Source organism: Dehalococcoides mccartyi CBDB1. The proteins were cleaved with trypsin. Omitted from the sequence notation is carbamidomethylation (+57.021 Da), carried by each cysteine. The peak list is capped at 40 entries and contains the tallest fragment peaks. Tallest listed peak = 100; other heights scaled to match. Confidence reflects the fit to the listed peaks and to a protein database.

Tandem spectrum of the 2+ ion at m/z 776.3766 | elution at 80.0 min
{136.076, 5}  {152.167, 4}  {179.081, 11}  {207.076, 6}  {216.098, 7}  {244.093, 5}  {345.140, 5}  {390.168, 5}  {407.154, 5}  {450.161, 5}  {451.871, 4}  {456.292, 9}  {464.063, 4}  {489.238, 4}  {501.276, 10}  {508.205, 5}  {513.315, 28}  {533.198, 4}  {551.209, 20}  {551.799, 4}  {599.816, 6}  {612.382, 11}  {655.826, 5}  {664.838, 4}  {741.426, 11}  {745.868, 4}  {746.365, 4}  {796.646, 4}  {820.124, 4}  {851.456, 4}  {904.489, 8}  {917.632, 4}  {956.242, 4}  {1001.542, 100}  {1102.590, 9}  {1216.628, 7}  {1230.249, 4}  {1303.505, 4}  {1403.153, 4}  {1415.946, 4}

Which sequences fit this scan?
1) (carb)-YENTPYEVGPLAR, good, 90%

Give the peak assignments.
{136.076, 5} [imm(Y)]  {152.167, 4} [unassigned]  {179.081, 11} [a1]  {207.076, 6} [b1]  {216.098, 7} [int. NT]  {244.093, 5} [int. EN]  {345.140, 5} [int. ENT]  {390.168, 5} [int. PYE]  {407.154, 5} [unassigned]  {450.161, 5} [b3]  {451.871, 4} [unassigned]  {456.292, 9} [y4]  {464.063, 4} [unassigned]  {489.238, 4} [int. PYEV]  {501.276, 10} [y9++]  {508.205, 5} [unassigned]  {513.315, 28} [y5]  {533.198, 4} [b4-H2O]  {551.209, 20} [b4]  {551.799, 4} [y10++]  {599.816, 6} [y11-H2O++]  {612.382, 11} [y6]  {655.826, 5} [unassigned]  {664.838, 4} [unassigned]  {741.426, 11} [y7]  {745.868, 4} [unassigned]  {746.365, 4} [unassigned]  {796.646, 4} [unassigned]  {820.124, 4} [unassigned]  {851.456, 4} [unassigned]  {904.489, 8} [y8]  {917.632, 4} [unassigned]  {956.242, 4} [unassigned]  {1001.542, 100} [y9]  {1102.590, 9} [y10]  {1216.628, 7} [y11]  {1230.249, 4} [unassigned]  {1303.505, 4} [unassigned]  {1403.153, 4} [unassigned]  {1415.946, 4} [unassigned]

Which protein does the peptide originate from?
Ni/Fe hydrogenase large subunit (hupL, A0A916KLL3), residues 342 to 354.

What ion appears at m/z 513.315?
The peak at m/z 513.315 is assigned to y5, which represents the last 5 residues (GPLAR), charge 1+.

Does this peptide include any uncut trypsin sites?
No.

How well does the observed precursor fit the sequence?
The deviation from the calculated m/z of 776.3755 is +1.4 ppm.